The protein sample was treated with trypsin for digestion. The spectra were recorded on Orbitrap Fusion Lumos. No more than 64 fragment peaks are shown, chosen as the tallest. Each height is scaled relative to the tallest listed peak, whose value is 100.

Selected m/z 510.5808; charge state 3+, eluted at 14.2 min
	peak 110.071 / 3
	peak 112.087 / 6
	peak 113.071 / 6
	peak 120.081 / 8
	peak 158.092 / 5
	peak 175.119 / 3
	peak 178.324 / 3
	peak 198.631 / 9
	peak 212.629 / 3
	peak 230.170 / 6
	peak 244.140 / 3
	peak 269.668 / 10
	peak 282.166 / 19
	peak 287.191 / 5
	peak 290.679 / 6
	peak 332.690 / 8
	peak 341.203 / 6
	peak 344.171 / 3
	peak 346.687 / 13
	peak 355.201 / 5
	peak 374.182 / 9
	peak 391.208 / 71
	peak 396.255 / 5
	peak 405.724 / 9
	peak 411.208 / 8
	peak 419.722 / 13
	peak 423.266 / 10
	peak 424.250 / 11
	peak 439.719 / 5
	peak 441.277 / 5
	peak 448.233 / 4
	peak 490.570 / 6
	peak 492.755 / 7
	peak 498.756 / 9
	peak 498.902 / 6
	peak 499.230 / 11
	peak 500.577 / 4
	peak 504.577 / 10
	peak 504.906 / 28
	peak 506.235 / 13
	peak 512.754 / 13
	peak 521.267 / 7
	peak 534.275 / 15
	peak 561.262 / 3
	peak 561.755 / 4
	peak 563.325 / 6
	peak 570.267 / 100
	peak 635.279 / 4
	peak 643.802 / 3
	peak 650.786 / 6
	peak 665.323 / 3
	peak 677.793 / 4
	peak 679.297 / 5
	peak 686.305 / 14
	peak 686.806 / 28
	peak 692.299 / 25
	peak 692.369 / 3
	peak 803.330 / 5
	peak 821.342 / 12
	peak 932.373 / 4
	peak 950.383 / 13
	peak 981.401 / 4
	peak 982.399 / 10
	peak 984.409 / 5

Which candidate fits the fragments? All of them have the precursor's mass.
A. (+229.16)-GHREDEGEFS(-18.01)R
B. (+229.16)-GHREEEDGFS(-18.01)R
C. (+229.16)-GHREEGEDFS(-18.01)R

Answer: C, (+229.16)-GHREEGEDFS(-18.01)R.

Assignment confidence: good, 90%
Fragment assignments:
* 175.119 = y1
* 244.140 = y2
* 391.208 = y3
* 506.235 = y4
* 635.279 = y5
* 692.299 = y6
* 821.342 = y7
* 950.383 = y8
* 287.191 = b1
* 424.250 = b2
* 212.629 = b2²⁺
* 290.679 = b3²⁺
* 355.201 = b4²⁺
* 419.722 = b5²⁺
* 448.233 = b6²⁺
* 512.754 = b7²⁺
* 570.267 = b8²⁺
* 643.802 = b9²⁺
* 158.092 = y1-NH3
* 374.182 = y3-NH3
* 803.330 = y7-H2O
* 932.373 = y8-H2O
* 563.325 = b3-NH3
* 282.166 = b3-NH3²⁺
* 692.369 = b4-NH3
* 346.687 = b4-NH3²⁺
* 411.208 = b5-NH3²⁺
* 439.719 = b6-NH3²⁺
* 561.262 = b8-H2O²⁺
* 561.755 = b8-NH3²⁺
* 396.255 = a2
* 504.577 = precursor-H2O³⁺
* 504.906 = precursor-NH3³⁺
* 110.071 = H immonium
* 112.087 = R-NH3 immonium
* 120.081 = F immonium
* 230.170 = tag ion